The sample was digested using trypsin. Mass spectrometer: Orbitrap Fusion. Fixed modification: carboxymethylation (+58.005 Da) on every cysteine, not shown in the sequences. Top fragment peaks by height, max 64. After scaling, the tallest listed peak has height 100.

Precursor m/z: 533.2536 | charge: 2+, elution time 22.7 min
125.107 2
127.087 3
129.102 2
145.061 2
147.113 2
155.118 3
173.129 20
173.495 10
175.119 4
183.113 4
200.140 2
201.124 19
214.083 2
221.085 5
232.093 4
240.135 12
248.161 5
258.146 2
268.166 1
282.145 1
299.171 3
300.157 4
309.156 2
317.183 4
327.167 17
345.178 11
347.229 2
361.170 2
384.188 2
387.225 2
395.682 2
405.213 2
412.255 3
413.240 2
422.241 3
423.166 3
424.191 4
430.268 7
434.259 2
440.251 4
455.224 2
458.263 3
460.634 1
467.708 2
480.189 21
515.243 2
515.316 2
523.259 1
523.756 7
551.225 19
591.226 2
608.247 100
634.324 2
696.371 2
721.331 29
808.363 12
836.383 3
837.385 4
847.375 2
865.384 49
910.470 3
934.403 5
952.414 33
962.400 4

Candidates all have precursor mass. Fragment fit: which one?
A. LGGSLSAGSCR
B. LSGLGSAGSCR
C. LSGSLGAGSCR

Answer: C, LSGSLGAGSCR. Matched ions (b and y): 5 for A, 9 for B and 14 for C.

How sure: 99%
Peaks accounted for: 145.061 (SG internal), 173.129 (a(2)), 175.119 (y(1)), 183.113 (b(2)-H2O), 201.124 (b(2)), 214.083 (SGS-H2O internal), 232.093 (SGS internal), 240.135 (b(3)-H2O), 258.146 (b(3)), 299.171 (LGAG internal), 317.183 (a(4)), 327.167 (b(4)-H2O), 345.178 (b(4)), 361.170 (y(7)²⁺), 395.682 (y(8)-H2O²⁺), 423.166 (y(3)), 424.191 (y(9)-H2O²⁺), 430.268 (a(5)), 440.251 (b(5)-H2O), 458.263 (b(5)), 467.708 (y(10)-H2O²⁺), 480.189 (y(4)), 551.225 (y(5)), 591.226 (y(6)-NH3), 608.247 (y(6)), 721.331 (y(7)), 808.363 (y(8)), 847.375 (y(9)-H2O), 865.384 (y(9)), 934.403 (y(10)-H2O), 952.414 (y(10))